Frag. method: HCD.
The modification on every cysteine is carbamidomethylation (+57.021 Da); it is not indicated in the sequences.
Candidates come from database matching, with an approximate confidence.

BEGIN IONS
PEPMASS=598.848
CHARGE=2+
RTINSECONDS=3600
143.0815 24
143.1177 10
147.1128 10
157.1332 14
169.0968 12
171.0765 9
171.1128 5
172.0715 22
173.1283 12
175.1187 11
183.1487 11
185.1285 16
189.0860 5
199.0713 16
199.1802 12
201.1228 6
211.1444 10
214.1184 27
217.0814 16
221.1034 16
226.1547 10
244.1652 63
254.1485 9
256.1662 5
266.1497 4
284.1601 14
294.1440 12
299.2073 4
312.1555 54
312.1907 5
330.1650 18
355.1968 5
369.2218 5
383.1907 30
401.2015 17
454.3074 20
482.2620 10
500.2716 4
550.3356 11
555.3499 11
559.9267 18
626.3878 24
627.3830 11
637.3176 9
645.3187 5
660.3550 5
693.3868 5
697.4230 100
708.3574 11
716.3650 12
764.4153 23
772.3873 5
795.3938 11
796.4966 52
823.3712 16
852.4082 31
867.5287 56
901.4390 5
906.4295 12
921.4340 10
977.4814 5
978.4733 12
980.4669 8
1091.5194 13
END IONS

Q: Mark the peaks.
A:
| m/z | ion |
|---|---|
| 147.1128 | y1 |
| 244.1652 | y2 |
| 555.3499 | y5 |
| 626.3878 | y6 |
| 697.4230 | y7 |
| 796.4966 | y8 |
| 867.5287 | y9 |
| 217.0814 | b2 |
| 330.1650 | b3 |
| 401.2015 | b4 |
| 500.2716 | b5 |
| 226.1547 | y2-H2O |
| 199.0713 | b2-H2O |
| 312.1555 | b3-H2O |
| 383.1907 | b4-H2O |
| 482.2620 | b5-H2O |
| 189.0860 | a2 |
| 143.0815 | internal AA |
| 143.1177 | internal AV-CO |
| 157.1332 | internal IA-CO |
| 171.1128 | internal AV |
| 173.1283 | internal SI-CO |
| 183.1487 | internal PI-CO |
| 185.1285 | internal IA |
| 201.1228 | internal SI |
| 211.1444 | internal PI |
| 312.1907 | internal TPI |

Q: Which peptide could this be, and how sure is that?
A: ESIAVAATPIPK (0.99)

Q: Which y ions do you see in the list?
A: y1, y2, y5, y6, y7, y8 and y9.